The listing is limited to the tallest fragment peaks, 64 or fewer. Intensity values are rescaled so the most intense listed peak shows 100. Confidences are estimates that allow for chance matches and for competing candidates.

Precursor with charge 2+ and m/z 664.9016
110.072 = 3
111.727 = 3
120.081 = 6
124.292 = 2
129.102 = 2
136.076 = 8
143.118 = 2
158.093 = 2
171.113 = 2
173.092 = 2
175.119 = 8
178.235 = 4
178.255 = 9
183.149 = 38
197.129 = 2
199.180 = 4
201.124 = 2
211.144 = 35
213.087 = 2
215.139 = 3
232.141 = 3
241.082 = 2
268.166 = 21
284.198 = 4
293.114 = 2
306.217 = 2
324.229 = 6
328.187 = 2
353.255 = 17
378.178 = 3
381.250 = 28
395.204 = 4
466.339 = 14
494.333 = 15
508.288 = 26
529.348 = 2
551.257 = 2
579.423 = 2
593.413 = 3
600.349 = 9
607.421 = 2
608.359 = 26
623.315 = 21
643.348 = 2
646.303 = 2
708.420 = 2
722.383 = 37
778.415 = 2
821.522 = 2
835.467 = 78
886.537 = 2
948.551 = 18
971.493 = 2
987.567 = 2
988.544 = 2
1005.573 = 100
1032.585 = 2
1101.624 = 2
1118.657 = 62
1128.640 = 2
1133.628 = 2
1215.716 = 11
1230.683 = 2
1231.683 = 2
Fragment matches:
175.12	y1
232.14	y2
395.20	y3
508.29	y4
623.32	y5
722.38	y6
835.47	y7
948.55	y8
1005.57	y9
1118.66	y10
1215.72	y11
608.36	y11²⁺
211.14	b2
324.23	b3
381.25	b4
494.33	b5
607.42	b6
158.09	y1-NH3
378.18	y3-NH3
987.57	y9-H2O
988.54	y9-NH3
1101.62	y10-NH3
306.22	b3-H2O
183.15	a2
353.26	a4
466.34	a5
579.42	a6
143.12	LG-CO internal
171.11	LG internal
268.17	PLG internal
284.20	LGI internal
328.19	LVD internal
136.08	imm(Y)
Interpretation: LPLGILVDIYGR (prob. 99%)
Mods: none; Formula: C63H105N15O16; Explained intensity: 88%; Neutral mass: 1327.789 Da; Order not fixed by the main ion series: none

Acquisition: The sample material stems from Moorella thermoacetica ATCC 39073. The peptides result from digestion with trypsin. Note that the data were acquired on Orbitrap Fusion Lumos with HCD fragmentation.